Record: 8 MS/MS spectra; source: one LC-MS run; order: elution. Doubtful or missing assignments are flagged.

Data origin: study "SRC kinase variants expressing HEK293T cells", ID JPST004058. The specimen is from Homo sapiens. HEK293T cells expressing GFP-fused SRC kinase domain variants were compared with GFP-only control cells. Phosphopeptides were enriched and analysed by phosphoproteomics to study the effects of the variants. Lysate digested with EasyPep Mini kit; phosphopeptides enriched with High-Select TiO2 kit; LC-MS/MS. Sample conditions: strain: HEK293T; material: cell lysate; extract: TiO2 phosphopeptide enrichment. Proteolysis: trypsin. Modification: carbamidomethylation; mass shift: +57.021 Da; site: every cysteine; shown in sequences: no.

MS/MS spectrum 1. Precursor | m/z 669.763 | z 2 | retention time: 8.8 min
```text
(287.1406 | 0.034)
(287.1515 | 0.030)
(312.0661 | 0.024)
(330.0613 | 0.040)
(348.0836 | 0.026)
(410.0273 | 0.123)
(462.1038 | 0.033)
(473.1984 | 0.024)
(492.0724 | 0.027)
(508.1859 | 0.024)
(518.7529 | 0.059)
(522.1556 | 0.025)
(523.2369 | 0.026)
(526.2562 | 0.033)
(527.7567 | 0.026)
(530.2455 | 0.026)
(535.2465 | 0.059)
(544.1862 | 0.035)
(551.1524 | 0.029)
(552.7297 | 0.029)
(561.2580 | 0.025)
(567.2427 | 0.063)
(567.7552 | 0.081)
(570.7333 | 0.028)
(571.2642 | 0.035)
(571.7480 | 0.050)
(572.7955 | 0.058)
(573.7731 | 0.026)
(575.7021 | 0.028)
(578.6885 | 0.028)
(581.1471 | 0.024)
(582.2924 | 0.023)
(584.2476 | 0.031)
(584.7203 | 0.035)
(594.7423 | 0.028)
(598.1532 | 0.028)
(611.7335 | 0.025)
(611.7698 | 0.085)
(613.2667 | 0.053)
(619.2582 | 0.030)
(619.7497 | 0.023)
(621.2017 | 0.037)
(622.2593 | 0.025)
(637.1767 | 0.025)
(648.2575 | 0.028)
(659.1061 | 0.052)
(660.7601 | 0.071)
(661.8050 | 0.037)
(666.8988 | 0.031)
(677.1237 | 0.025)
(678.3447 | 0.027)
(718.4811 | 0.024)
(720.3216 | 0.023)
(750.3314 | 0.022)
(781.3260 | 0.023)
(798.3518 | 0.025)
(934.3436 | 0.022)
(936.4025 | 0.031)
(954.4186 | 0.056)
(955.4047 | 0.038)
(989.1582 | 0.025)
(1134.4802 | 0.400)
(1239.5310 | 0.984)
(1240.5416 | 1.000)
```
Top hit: TANPNHDMSGS[Phospho]K 30%; TANPNHDMS[Phospho]GSK 25%; T[Phospho]ANPNHDMSGSK 5%; another sequence or form 40%
The site of the modification is ambiguous.
Marked peaks (best match):
| m/z | ion |
|---|---|
| 287.1406 | b3 |
| 660.7601 | parent-H2O++ |
| 750.3314 | b7 |
| 954.4186 | y9-H3PO4 |

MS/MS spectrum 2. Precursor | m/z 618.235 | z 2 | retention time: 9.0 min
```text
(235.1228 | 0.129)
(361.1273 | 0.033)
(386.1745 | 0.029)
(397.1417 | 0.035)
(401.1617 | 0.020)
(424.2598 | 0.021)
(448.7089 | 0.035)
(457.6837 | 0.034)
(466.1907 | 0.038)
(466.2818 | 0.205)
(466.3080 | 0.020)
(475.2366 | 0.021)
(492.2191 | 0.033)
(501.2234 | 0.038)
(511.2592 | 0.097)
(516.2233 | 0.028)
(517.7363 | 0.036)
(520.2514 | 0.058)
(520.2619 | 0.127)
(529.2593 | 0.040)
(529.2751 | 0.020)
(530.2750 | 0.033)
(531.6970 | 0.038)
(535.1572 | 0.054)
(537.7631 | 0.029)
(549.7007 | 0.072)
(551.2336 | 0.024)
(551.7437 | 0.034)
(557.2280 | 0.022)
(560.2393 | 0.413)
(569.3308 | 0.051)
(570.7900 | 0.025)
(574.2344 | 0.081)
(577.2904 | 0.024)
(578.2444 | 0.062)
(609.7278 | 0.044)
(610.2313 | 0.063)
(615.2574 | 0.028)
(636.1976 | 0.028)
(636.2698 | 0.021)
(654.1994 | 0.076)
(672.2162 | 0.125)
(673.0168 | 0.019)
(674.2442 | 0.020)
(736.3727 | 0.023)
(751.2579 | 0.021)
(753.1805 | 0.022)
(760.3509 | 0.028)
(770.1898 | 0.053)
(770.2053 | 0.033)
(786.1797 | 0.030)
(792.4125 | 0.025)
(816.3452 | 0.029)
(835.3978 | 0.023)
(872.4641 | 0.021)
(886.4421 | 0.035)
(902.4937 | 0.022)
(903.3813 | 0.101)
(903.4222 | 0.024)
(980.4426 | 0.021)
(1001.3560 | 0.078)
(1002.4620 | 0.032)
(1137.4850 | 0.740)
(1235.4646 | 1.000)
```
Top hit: HPS[Phospho]GGSS[Phospho]PPPR 60%; HPS[Phospho]GGS[Phospho]SPPPR 15%; HPSGGS[Phospho]S[Phospho]PPPR 10%
The site of the modification is ambiguous.
Marked peaks (best match):
| m/z | ion |
|---|---|
| 235.1228 | b2 |
| 466.2818 | y4 |
| 549.7007 | y10++ |
| 609.7278 | parent-NH3++ |
| 610.2313 | parent-NH3++ 13C |
| 615.2574 | y5-H2O |
| 672.2162 | b7-H3PO4 |
| 736.3727 | y8-H3PO4 |
| 770.1898 | b7 |
| 816.3452 | y8-H2O |
| 903.3813 | y9-H3PO4 |
| 1001.3560 | y9 |
| 1235.4646 | parent |

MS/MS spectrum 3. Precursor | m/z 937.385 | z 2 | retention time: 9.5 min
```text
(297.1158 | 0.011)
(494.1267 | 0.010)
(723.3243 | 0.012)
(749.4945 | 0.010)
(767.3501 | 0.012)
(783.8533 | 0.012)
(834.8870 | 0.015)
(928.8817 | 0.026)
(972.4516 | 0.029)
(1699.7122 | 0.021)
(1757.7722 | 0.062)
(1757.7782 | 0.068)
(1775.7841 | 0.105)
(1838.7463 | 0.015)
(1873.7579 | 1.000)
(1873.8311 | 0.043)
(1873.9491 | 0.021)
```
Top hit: SSSS[Phospho]TGSEVGGQSTGSNHK 20%; SSS[Phospho]STGSEVGGQSTGSNHK 15%; S[Phospho]SSSTGSEVGGQSTGSNHK 10%; SS[Phospho]SSTGSEVGGQSTGSNHK 10%; another sequence or form 45%
The site of the modification is ambiguous.
Marked peaks (best match):
| m/z | ion |
|---|---|
| 723.3243 | y15++ |
| 928.8817 | parent-NH3++ |
| 972.4516 | y10 |
| 1699.7122 | y17 |
| 1873.7579 | parent |

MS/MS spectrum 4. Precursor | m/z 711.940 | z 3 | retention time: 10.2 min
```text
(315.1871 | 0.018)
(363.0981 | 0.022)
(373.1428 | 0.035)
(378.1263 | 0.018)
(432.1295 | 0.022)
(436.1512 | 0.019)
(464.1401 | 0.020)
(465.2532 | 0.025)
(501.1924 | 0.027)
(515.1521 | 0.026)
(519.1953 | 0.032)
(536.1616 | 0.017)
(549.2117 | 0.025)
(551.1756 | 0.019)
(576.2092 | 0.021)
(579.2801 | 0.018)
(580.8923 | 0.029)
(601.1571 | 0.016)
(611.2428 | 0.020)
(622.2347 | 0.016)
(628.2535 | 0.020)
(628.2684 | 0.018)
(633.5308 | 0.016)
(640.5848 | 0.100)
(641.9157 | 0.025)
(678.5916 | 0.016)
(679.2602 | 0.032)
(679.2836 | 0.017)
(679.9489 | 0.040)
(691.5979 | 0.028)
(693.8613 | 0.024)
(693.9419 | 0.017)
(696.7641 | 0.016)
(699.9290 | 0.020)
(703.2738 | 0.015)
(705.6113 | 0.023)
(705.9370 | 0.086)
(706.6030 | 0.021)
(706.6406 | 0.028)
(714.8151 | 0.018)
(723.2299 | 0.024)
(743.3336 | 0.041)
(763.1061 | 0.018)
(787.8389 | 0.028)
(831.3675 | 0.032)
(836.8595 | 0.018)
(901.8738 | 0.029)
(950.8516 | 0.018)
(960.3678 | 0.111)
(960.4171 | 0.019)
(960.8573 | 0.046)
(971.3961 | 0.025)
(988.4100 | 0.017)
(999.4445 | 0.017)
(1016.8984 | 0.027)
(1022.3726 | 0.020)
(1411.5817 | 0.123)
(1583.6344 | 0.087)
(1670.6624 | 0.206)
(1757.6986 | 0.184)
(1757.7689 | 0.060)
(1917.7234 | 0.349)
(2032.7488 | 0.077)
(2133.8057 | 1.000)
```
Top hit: TDCSSGDASRPSSDNADS[Phospho]PK 60%; TDCSSGDASRPSS[Phospho]DNADSPK 25%; another sequence or form 15%
The site of the modification is ambiguous.
Marked peaks (best match):
| m/z | ion |
|---|---|
| 363.0981 | DCS internal |
| 436.1512 | a4 |
| 464.1401 | b4 |
| 501.1924 | PSSDN internal |
| 519.1953 | b10++ |
| 549.2117 | y10++ |
| 551.1756 | b5 |
| 611.2428 | b12++ |
| 679.2836 | parent-H3PO4+++ |
| 703.2738 | b14-H2O++ |
| 705.9370 | parent-H2O+++ |
| 714.8151 | y14-H3PO4++ |
| 723.2299 | b7 |
| 743.3336 | y15-H3PO4++ |
| 950.8516 | y18-NH3++ |
| 999.4445 | y10-H3PO4 |
| 1411.5817 | y13 |
| 1583.6344 | y15 |
| 1670.6624 | y16 |
| 1757.6986 | y17 |
| 1917.7234 | y18 |
| 2032.7488 | y19 |
| 2133.8057 | parent |

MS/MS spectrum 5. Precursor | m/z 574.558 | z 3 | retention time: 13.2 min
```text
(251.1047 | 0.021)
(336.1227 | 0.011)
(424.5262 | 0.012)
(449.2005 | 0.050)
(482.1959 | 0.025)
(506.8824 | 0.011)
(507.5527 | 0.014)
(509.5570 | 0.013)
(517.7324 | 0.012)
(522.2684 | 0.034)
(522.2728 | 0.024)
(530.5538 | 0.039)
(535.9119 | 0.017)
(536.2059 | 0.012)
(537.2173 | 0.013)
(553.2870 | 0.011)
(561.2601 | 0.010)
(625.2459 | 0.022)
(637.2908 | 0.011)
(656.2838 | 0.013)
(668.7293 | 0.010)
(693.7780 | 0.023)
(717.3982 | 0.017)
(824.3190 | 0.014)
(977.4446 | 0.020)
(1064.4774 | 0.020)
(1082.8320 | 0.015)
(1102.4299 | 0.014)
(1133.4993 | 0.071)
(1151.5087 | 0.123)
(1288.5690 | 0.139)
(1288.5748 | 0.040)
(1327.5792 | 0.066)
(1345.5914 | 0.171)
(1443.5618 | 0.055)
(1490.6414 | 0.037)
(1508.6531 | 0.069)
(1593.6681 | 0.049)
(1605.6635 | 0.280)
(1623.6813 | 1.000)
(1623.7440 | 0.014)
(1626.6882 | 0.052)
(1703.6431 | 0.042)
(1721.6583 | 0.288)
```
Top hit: DYGHSSS[Phospho]RDDYPSR 65%; DYGHSS[Phospho]SRDDYPSR 20%; DYGHS[Phospho]SSRDDYPSR 10%
The site of the modification is ambiguous.
Marked peaks (best match):
| m/z | ion |
|---|---|
| 251.1047 | a2 |
| 336.1227 | b3 |
| 522.2684 | y4 |
| 625.2459 | y10++ |
| 637.2908 | y5 |
| 693.7780 | y11++ |
| 977.4446 | y8-H3PO4 |
| 1064.4774 | y9-H3PO4 |
| 1102.4299 | b10-H3PO4 |
| 1151.5087 | y10-H3PO4 |
| 1288.5690 | y11-H3PO4 |
| 1345.5914 | y12-H3PO4 |
| 1443.5618 | y12 |
| 1508.6531 | y13-H3PO4 |
| 1721.6583 | parent |

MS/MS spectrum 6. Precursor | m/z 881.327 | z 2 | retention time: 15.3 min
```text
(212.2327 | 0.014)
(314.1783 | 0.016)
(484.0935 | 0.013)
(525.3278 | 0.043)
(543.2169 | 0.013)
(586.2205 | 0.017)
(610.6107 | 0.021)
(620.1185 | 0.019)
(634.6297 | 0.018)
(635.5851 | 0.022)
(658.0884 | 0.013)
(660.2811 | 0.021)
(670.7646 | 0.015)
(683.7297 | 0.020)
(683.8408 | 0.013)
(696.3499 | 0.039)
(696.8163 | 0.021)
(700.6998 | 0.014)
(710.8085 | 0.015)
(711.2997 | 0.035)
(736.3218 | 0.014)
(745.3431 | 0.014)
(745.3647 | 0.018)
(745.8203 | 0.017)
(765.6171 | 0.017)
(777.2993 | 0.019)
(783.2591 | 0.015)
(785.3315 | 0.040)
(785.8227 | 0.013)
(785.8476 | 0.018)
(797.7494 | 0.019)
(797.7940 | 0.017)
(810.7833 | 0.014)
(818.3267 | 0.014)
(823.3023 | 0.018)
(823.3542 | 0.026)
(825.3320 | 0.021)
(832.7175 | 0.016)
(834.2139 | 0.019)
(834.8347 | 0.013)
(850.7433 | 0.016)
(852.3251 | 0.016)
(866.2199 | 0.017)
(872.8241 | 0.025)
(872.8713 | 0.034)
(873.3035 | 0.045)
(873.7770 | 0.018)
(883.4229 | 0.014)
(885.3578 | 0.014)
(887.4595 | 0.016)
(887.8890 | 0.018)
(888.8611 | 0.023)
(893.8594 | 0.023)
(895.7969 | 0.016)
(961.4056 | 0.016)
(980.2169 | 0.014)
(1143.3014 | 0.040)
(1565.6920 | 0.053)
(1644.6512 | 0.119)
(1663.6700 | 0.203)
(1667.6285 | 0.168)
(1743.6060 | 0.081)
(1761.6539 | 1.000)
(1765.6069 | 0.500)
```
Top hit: S[Phospho]SSPRGEASS[Phospho]LNGESH 45%; SSS[Phospho]PRGEASS[Phospho]LNGESH 15%; S[Phospho]SSPRGEASSLNGES[Phospho]H 10%; S[Phospho]SSPRGEAS[Phospho]SLNGESH 5%; another sequence or form 25%
The site of the modification is ambiguous.
Marked peaks (best match):
| m/z | ion |
|---|---|
| 543.2169 | y5 |
| 710.8085 | y13++ |
| 711.2997 | b14-H3PO4++ |
| 823.3023 | y7 |
| 852.3251 | b8 |
| 872.8241 | parent-NH3++ |
| 1761.6539 | parent |

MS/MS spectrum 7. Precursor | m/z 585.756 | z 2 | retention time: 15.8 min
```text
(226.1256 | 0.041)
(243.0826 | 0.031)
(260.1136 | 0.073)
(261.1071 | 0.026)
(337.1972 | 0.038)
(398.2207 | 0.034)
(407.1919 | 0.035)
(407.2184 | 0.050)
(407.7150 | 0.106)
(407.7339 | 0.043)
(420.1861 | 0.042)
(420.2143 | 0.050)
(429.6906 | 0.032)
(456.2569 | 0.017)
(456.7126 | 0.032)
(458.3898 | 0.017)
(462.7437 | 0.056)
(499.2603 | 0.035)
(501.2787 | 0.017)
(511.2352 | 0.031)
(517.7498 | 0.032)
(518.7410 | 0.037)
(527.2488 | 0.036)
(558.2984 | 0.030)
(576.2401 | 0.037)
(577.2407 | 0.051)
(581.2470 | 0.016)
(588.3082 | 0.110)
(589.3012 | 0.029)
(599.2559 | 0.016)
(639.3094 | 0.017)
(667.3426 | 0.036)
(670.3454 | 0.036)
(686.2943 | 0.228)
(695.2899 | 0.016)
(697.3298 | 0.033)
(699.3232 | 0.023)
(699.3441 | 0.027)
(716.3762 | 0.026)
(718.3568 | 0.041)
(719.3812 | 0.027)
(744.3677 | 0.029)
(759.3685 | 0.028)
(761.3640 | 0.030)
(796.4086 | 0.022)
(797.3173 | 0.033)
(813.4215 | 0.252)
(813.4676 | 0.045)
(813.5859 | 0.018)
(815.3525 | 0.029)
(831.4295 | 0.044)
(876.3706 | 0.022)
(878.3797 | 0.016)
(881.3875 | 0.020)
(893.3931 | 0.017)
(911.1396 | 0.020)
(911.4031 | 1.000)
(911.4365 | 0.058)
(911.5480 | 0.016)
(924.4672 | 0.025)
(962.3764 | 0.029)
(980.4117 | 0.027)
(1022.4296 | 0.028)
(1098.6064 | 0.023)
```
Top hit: MQPQSSGS[Phospho]LR 50%; MQPQSS[Phospho]GSLR 40%
The site of the modification is ambiguous.
Marked peaks (best match):
| m/z | ion |
|---|---|
| 243.0826 | b2-NH3 |
| 407.2184 | y8-H3PO4++ |
| 501.2787 | y5-H3PO4 |
| 511.2352 | y9-H2O++ |
| 577.2407 | parent-NH3++ |
| 581.2470 | y5-H2O |
| 588.3082 | y6-H3PO4 |
| 599.2559 | y5 |
| 686.2943 | y6 |
| 716.3762 | y7-H3PO4 |
| 797.3173 | y7-NH3 |
| 813.4215 | y8-H3PO4 |
| 893.3931 | y8-H2O |
| 911.4031 | y8 |
| 1022.4296 | y9-NH3 |

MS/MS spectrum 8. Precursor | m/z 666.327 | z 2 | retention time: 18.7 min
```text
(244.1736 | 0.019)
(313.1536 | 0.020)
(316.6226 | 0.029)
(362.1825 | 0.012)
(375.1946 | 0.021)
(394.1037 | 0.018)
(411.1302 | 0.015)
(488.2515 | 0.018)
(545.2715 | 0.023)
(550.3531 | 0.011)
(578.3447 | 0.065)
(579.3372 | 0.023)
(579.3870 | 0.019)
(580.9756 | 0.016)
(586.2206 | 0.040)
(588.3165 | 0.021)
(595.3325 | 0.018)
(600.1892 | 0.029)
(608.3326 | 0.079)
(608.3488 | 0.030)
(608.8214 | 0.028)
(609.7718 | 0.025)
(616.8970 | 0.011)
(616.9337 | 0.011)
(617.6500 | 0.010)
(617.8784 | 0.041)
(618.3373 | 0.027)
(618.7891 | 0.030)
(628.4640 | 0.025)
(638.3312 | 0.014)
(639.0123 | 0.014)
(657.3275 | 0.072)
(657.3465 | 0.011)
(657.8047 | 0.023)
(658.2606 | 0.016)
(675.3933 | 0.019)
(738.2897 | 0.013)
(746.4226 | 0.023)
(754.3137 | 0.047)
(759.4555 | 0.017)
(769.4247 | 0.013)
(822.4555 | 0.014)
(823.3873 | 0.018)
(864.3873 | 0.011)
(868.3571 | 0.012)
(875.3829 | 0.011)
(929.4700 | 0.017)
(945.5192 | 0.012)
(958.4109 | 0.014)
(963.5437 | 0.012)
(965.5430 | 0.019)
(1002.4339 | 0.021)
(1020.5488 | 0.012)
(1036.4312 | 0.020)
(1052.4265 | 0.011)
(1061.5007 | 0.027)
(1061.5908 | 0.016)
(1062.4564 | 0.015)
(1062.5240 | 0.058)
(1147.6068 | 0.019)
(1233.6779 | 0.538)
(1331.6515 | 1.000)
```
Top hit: NRPPLPAGTNS[Phospho]K 65%; NRPPLPAGT[Phospho]NSK 25%
The site of the modification is ambiguous.
Marked peaks (best match):
| m/z | ion |
|---|---|
| 411.1302 | y3-NH3 |
| 488.2515 | y5-H3PO4 |
| 578.3447 | b5 |
| 586.2206 | y5 |
| 657.3275 | parent-H2O++ |
| 657.8047 | parent-NH3++ |
| 675.3933 | b6 |
| 746.4226 | b7 |
| 754.3137 | y7 |
| 769.4247 | y8-H3PO4 |
| 1061.5007 | y10 |
| 1331.6515 | parent |